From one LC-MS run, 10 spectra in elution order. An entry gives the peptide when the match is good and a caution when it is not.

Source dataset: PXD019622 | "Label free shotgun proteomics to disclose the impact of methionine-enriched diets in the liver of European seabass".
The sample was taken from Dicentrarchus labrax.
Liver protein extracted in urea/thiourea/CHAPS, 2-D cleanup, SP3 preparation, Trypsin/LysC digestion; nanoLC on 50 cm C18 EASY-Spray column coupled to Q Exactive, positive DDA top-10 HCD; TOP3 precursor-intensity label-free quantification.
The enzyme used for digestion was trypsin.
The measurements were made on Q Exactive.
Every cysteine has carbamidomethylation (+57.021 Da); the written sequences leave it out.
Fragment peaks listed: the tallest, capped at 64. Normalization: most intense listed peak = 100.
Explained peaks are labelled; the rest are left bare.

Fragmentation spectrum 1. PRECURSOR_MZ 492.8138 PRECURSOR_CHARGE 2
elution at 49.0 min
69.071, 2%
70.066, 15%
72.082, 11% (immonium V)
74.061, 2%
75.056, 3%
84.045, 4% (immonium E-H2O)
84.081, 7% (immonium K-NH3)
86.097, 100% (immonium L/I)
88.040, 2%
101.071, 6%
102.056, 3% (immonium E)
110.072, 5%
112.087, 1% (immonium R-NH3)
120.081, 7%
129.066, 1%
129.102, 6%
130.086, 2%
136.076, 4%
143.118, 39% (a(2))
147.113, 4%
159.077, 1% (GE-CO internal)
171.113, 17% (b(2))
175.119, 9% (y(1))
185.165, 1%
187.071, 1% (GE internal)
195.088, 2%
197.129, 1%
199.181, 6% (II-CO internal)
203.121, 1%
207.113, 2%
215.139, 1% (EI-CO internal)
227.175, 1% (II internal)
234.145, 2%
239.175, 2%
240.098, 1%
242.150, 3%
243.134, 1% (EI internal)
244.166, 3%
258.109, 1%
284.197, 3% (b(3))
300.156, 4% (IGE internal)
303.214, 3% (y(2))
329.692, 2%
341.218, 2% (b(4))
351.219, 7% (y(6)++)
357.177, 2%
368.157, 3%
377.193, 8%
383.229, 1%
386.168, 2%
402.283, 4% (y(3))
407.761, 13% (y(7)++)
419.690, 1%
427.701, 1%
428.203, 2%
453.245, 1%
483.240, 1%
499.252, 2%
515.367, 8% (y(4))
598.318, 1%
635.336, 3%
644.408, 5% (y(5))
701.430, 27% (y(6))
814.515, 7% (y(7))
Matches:
1. GIIGEIVKR | 0.99
Modified residues: none
Molecular formula: C44H81N13O12
Calculated mass: 983.6128 Da
Bond coverage: 7 of 8
Residues the ladder does not order: G1-I2

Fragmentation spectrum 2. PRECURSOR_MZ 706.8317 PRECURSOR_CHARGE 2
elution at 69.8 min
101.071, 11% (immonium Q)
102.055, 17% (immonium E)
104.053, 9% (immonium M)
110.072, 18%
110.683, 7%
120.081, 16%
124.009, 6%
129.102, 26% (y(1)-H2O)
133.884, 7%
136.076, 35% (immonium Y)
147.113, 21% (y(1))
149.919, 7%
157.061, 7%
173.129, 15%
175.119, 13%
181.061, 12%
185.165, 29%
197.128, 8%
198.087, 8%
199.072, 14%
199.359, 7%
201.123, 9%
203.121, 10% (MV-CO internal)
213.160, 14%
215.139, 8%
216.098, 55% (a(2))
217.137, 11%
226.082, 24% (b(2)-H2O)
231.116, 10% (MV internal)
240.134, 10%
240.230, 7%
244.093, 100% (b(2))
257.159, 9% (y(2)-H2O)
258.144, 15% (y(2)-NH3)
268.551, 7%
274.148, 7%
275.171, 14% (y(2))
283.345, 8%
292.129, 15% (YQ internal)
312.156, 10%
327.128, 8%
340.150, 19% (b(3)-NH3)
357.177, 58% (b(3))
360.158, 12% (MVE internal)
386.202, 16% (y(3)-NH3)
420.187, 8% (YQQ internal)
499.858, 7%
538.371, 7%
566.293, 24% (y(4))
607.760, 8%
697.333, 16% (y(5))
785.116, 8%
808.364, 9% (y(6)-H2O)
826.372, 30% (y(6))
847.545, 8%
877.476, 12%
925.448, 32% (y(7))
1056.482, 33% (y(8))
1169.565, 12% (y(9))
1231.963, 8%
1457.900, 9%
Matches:
1. NEIMVEMYQQK | 0.99
Modified residues: none
Molecular formula: C60H97N15O20S2
Calculated mass: 1411.6476 Da
Bond coverage: 8 of 10
Residues the ladder does not order: N1-E2, Y8-Q9

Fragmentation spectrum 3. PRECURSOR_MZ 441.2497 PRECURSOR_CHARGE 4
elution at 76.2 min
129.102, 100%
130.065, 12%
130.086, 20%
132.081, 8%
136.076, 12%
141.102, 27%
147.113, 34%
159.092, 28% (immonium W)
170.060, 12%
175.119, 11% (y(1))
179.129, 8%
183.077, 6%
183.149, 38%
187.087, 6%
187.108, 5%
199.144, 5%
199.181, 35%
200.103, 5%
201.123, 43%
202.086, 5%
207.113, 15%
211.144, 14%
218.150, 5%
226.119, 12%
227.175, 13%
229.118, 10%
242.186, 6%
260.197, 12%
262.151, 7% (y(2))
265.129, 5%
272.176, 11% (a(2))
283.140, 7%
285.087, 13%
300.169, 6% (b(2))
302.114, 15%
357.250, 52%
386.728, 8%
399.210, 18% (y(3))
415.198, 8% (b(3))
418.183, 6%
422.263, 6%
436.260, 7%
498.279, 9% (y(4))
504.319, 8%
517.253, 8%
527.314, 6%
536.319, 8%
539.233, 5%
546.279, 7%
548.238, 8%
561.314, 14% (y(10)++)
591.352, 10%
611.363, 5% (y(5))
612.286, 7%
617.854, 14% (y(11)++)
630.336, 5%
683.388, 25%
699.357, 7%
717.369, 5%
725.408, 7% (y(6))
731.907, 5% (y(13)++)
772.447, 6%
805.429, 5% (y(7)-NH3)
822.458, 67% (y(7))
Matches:
1. IWDILGNKPNLVHSR | 0.99
Modified residues: none
Molecular formula: C80H128N24O21
Calculated mass: 1760.9686 Da
Bond coverage: 11 of 14
Residues the ladder does not order: I1-W2, G6-K8

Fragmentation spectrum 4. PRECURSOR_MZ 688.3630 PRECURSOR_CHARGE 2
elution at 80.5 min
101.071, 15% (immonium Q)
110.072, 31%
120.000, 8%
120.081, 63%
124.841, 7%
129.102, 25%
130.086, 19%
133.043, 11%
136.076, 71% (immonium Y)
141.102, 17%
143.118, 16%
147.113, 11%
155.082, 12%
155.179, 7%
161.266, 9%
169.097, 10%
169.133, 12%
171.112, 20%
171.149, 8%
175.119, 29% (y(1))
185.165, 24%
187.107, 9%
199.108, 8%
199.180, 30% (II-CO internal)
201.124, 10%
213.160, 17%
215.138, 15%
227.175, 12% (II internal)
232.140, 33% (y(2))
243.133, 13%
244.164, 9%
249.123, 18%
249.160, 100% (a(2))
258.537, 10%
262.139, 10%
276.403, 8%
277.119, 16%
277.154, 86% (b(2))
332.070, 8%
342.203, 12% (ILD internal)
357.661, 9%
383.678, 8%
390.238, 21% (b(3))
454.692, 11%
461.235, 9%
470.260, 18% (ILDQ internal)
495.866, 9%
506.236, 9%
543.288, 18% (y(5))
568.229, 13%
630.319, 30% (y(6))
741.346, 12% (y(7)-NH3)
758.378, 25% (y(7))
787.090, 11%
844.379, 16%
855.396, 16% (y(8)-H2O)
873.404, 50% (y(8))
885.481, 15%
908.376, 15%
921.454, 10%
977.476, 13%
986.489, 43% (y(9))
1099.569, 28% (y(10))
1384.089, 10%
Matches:
1. YIILDQSPVDGR | 0.99
Modified residues: none
Molecular formula: C61H98N16O20
Calculated mass: 1374.7143 Da
Bond coverage: 8 of 11
Residues the ladder does not order: Y1-I2, P8-D10

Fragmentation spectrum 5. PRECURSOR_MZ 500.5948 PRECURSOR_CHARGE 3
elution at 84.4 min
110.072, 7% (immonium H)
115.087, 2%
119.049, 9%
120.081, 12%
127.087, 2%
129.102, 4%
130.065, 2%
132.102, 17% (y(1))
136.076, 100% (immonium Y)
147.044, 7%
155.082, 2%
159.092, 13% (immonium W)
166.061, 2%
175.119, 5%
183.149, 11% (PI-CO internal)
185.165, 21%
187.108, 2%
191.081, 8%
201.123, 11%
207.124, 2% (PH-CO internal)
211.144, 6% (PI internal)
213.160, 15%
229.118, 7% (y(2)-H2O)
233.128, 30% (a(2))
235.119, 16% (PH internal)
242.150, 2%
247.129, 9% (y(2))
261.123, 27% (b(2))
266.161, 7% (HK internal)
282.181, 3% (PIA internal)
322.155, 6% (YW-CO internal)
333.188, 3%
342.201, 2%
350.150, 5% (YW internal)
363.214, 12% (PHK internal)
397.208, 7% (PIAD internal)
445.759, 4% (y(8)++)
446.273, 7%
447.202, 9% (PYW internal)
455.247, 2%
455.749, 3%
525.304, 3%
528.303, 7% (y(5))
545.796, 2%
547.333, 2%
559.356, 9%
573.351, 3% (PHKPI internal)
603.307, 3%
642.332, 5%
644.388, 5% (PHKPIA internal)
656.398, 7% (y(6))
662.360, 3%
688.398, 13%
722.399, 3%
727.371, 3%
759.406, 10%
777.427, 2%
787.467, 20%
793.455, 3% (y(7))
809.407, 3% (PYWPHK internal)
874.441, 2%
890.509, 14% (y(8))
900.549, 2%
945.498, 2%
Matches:
1. YPYWPHKPIADL | 0.99
Modified residues: none
Molecular formula: C75H102N16O17
Calculated mass: 1498.7609 Da
Bond coverage: 7 of 11
Residues the ladder does not order: Y1-P2, Y3-W4, P8-A10
Probably co-isolated: VLVEILASR/2 at m/z 500.31, with 175.119 [y(1)]; 213.160 [b(2)]; 333.188 [y(3)]; 446.273 [y(4)]; 559.356 [y(5)]; 688.398 [y(6)]; 787.467 [y(7)]; 900.549 [y(8)]

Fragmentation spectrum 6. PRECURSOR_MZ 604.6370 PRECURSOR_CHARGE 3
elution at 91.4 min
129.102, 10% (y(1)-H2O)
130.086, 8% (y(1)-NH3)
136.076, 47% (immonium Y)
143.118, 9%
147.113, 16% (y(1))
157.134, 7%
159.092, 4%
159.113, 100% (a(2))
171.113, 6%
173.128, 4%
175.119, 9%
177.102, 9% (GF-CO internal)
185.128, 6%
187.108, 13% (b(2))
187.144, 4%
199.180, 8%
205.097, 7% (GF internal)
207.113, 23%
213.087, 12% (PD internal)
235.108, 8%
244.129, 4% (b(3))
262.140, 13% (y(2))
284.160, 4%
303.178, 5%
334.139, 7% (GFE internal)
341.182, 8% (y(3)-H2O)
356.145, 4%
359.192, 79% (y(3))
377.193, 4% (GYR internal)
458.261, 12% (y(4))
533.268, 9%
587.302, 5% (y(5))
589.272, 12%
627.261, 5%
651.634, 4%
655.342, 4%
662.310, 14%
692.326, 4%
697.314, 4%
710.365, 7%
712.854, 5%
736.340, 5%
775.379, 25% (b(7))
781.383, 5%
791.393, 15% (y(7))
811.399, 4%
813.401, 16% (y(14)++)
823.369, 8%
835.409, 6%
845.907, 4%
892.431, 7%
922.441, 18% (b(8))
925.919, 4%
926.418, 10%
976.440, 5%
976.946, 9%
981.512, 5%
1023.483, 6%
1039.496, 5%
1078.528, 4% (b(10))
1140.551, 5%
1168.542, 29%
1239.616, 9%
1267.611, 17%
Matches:
1. SVGYRPDFVGFEVPDK | 0.99
Modified residues: none
Molecular formula: C84H122N20O25
Calculated mass: 1810.8890 Da
Bond coverage: 11 of 15
Residues the ladder does not order: S1-V2, Y4-D7

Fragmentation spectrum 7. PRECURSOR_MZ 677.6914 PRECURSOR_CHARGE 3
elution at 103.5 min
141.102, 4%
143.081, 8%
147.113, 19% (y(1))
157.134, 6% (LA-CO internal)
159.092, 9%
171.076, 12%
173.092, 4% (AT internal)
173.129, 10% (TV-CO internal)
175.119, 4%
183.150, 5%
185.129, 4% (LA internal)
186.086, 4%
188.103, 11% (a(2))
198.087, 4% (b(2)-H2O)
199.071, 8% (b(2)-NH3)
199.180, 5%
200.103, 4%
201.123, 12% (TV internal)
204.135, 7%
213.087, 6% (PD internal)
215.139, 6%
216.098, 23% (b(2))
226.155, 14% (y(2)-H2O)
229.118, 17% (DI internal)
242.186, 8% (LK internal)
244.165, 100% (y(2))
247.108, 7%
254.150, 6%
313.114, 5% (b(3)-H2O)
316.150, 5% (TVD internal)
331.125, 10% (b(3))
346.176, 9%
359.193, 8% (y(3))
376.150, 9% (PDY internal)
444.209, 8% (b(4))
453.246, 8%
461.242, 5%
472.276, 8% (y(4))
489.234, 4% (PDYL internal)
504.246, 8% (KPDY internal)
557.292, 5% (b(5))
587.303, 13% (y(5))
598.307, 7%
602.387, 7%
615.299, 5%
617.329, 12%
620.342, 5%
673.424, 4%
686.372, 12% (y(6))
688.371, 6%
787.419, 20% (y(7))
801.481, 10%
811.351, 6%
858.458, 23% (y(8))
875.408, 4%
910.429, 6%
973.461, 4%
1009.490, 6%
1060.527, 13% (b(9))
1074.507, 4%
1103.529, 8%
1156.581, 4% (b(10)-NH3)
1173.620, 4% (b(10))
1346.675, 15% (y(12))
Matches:
1. NTDILKPDYLATVDIDPK | 0.99
Modified residues: none
Molecular formula: C91H147N21O31
Calculated mass: 2030.0572 Da
Bond coverage: 14 of 17
Residues the ladder does not order: N1-T2, P7-Y9

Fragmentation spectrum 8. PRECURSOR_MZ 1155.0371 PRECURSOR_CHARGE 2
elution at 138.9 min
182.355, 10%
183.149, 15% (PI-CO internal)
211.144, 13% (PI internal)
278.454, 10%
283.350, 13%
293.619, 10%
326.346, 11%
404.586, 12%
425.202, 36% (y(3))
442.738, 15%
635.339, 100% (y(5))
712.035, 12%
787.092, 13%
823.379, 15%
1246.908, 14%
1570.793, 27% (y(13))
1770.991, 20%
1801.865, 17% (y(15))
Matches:
1. YQTDCAPINGYFMIPLYDK | 0.60

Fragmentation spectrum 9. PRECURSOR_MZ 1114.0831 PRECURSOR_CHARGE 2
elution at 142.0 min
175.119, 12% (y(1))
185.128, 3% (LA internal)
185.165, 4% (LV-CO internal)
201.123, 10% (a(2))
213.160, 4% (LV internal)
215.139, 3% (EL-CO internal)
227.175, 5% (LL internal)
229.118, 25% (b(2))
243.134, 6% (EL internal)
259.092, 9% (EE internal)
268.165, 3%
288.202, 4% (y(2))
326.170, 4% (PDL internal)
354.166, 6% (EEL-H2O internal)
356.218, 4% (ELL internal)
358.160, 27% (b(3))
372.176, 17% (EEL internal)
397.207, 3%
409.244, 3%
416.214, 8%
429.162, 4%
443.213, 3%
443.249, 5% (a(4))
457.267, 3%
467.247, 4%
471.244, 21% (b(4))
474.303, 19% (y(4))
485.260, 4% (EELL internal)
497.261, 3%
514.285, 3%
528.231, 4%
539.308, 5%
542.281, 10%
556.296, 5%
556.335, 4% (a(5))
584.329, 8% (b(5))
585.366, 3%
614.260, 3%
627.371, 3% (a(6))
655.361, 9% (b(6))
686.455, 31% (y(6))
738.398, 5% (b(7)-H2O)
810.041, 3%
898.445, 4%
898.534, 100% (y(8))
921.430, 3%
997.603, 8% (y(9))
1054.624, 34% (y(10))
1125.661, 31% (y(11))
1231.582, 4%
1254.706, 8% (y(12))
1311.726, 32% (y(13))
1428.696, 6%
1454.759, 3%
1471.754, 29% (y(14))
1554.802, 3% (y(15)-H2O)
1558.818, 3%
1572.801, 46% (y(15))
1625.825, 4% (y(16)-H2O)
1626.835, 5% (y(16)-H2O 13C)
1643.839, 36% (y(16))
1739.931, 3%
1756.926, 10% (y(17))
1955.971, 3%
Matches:
1. VEELLATCGEAGVPDLVSVLR | 0.99
Modified residues: only the fixed ones
Molecular formula: C96H163N25O33S
Calculated mass: 2226.1566 Da
Bond coverage: 16 of 20
Residues the ladder does not order: V1-E2, P14-D15, L16-V17, S18-V19

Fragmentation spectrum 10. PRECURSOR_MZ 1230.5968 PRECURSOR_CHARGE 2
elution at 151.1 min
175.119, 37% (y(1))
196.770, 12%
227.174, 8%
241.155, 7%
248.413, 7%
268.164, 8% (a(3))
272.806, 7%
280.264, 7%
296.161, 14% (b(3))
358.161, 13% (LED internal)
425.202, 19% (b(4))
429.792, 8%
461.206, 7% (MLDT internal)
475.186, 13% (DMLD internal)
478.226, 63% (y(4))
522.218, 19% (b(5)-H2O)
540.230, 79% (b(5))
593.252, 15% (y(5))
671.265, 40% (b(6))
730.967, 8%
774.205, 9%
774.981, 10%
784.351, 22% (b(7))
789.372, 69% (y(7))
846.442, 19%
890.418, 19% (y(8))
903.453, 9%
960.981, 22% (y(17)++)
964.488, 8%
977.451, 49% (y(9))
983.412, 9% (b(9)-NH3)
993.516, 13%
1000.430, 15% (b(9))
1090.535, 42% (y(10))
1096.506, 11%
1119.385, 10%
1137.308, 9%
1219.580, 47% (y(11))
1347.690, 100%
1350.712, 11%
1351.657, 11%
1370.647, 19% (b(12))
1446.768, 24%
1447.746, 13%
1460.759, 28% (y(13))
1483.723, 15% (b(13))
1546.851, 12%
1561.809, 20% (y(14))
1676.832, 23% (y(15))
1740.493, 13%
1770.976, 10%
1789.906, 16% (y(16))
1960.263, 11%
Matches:
1. [Gln->pyro-Glu]-QALEDMLDTLKEISTPVDTSDR | 0.99
Modified residues: cyclisation to pyroglutamate on the N-terminus
Molecular formula: C103H170N26O41S
Calculated mass: 2459.1738 Da
Bond coverage: 15 of 21
Residues the ladder does not order: Q1-L3, L10-K11, P16-V17, T19-D21